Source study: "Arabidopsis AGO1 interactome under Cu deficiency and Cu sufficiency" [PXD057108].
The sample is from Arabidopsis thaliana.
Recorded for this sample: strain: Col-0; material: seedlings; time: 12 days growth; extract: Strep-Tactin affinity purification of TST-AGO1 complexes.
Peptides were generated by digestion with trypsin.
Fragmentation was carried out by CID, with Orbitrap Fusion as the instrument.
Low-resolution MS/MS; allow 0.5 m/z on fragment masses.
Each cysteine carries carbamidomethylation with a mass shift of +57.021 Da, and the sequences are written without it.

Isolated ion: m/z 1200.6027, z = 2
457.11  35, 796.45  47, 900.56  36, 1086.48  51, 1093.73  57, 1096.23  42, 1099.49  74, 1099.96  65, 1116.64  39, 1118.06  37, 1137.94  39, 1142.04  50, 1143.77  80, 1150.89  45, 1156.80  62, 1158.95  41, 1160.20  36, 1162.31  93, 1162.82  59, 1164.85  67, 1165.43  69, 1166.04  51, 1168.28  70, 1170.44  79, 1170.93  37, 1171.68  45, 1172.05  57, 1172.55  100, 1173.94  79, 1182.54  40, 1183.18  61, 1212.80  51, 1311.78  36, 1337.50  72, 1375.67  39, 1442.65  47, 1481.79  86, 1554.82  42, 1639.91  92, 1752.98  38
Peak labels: y12 = 1212.80; y13 +V = 1311.78; y15 +GL = 1481.79; y17 +GT = 1639.91; y18 +L = 1752.98; y22 2+ = 1099.96
ID: DSPYNALGTGLVYTSDVGLVSSGK (very likely)
Monoisotopic mass: 2399.1856 Da | Error: +2.2 ppm | Matched intensity: 16% | Backbone bonds with an ion: 6 of 23 | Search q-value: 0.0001 | Measured neutral mass: 2399.191 Da | Residues whose order the peaks leave open: D1-S2, P3-A6, G8-T9, G10-L11, Y13-K24